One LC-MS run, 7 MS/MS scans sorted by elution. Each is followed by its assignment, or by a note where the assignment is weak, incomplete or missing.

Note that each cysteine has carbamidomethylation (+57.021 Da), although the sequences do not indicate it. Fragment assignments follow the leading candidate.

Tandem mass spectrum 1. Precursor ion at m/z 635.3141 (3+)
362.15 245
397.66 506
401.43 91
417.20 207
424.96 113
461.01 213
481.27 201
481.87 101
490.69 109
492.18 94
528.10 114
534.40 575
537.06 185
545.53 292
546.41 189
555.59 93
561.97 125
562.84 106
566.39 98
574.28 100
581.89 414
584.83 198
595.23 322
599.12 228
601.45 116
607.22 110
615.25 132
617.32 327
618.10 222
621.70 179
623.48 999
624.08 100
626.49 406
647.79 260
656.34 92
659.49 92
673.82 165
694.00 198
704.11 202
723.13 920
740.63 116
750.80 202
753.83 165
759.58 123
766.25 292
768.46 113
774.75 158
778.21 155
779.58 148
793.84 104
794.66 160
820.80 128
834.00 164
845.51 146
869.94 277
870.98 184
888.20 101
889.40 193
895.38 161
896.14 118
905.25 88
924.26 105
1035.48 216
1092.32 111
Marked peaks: nothing assigned
Assignment: unidentified

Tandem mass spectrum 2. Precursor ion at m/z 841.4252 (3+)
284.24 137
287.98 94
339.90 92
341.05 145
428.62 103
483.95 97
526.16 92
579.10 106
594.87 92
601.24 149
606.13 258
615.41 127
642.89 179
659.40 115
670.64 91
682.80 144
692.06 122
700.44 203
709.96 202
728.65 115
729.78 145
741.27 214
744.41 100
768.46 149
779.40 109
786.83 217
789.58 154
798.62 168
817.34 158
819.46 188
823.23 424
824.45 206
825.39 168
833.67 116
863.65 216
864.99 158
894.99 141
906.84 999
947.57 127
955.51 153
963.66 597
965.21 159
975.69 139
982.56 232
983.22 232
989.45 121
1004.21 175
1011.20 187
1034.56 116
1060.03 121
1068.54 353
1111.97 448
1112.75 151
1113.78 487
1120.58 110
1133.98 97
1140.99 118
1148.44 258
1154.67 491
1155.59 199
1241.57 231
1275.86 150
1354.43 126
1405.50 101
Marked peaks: y9 989.45 | y15(2+) 863.65 | y16(2+) +S 906.84 | y17(2+) +I 963.66 | y21(2+) 1148.44 | b11(2+) 594.87 | b20(2+) 1060.03 | b8-H2O 779.40 | y17(3+) or b12-H2O(2+) 642.89
Assignment: LLADALISFDENCASGIKAEQEK (fairly high, 90%)
Intensity explained: 22% | From protein: Fumarate hydratase class II (fumC, A0A2T5I976)

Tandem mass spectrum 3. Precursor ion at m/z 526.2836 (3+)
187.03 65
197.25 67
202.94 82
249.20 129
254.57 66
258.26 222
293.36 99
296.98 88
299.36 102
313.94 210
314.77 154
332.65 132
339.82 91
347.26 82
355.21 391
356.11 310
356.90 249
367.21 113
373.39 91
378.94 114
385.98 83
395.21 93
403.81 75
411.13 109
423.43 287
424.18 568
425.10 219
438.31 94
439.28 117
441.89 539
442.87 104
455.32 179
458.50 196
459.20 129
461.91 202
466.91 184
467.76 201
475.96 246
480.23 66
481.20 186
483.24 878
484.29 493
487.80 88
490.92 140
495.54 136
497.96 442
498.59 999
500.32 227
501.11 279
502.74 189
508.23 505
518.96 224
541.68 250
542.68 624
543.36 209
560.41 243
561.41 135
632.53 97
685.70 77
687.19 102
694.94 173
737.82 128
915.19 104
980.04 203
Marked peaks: nothing assigned
Assignment: no peptide assigned

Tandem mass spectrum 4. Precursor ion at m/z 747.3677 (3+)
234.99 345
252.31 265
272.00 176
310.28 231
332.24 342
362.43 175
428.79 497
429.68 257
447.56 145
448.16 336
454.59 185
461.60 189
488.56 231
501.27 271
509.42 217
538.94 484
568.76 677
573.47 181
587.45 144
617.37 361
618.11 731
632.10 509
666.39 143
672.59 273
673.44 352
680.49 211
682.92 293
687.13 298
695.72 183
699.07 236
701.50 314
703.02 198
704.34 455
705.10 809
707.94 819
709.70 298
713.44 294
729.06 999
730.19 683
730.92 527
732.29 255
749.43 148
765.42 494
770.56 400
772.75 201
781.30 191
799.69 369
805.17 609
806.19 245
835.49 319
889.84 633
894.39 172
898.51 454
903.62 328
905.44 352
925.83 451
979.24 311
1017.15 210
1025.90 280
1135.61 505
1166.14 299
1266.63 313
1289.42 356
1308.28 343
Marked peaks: nothing assigned
Assignment: no peptide assigned

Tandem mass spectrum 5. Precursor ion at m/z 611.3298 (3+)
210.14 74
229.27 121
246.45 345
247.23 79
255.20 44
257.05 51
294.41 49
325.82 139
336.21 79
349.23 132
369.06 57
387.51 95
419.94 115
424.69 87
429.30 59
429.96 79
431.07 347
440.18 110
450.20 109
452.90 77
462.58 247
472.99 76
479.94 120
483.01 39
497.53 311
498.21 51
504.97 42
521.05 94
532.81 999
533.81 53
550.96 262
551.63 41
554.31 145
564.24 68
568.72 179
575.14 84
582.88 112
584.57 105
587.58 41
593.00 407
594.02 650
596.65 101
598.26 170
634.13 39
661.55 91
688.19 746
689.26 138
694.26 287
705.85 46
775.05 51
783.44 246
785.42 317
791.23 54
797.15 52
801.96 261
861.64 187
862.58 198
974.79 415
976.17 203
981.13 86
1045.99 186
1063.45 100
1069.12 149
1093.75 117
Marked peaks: nothing assigned
Assignment: unassigned

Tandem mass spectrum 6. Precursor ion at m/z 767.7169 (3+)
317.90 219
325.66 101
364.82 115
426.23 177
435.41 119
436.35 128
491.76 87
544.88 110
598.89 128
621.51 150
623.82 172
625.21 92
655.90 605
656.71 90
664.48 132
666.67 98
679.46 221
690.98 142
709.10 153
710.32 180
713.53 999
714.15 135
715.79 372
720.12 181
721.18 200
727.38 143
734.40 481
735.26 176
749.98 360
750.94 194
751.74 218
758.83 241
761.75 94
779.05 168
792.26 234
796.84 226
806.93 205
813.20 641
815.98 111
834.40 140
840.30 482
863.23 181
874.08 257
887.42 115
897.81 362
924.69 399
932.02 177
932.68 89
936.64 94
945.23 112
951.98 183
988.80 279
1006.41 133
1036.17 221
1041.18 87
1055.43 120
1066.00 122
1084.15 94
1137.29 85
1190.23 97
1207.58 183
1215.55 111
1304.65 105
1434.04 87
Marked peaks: nothing assigned
Assignment: no reliable match

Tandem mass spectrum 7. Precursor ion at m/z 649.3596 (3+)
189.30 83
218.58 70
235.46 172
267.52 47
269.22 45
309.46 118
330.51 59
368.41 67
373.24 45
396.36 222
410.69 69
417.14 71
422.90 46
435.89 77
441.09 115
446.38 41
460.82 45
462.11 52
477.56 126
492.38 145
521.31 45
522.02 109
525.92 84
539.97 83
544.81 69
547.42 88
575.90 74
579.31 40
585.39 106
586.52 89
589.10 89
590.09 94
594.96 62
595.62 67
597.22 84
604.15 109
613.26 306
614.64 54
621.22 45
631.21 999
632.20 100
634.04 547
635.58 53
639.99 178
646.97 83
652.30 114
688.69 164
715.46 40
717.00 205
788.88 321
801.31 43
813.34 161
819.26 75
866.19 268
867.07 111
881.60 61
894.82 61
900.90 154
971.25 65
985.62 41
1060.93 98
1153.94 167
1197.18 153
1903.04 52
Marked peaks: nothing assigned
Assignment: unassigned

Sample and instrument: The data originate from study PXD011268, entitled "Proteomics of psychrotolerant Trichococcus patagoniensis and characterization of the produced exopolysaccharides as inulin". Species: Trichococcus patagoniensis. Sample conditions: strain: DSM 18806T; material: cells; treatment: growth at 30 °C; extract: French press lysate, in-gel tryptic digest; fraction: gel slice b. Peptides were produced with trypsin as the protease. For these measurements the instrument was LTQ Orbitrap and fragmentation was done by CID. The fragment scans are low resolution (about ±0.5 m/z).